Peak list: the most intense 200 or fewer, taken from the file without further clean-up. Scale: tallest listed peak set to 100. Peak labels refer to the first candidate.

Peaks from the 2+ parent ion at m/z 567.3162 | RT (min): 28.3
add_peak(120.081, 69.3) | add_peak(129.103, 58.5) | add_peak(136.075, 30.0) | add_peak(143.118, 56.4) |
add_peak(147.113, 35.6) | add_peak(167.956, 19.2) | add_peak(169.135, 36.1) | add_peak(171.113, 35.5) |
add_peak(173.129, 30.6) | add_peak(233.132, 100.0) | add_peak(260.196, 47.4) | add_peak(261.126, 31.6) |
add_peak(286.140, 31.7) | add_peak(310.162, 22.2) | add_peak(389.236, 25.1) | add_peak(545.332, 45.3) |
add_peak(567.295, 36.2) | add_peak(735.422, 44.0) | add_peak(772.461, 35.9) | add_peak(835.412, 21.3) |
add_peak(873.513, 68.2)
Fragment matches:
  147.113 y1+ +K
  260.196 y2+ +L
  389.236 y3+ +E
  545.332 y5+ +GV
  772.461 y7+ +NI
  873.513 y8+ +T
  261.126 b2+ +M[Oxidation]L
  129.103 y1-H2O+
  233.132 a2+
  143.118 int. IG-CO
  171.113 int. IG
  286.140 int. GVE
Proposed sequence: M[Oxidation]LTNIGVELK
Certainty: 99%
PTMs: oxidation on M1
Calculated monoisotopic mass: 1132.6162 Da
Precursor mass error: +1.5 ppm
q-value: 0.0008
Observed mass: 1132.618 Da
Order taken from the database: M1-L2, N4-I5, G6-V7

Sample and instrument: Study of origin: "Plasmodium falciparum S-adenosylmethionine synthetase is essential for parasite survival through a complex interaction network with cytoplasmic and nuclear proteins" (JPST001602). The sample: organism: Plasmodium falciparum; strain: NF54; extract: streptavidin pull-down of biotinylated proteins; method: nanoLC-MS/MS Orbitrap Exploris 480 DDA positive mode. Proteins were proteolysed with trypsin. Fragmentation: HCD.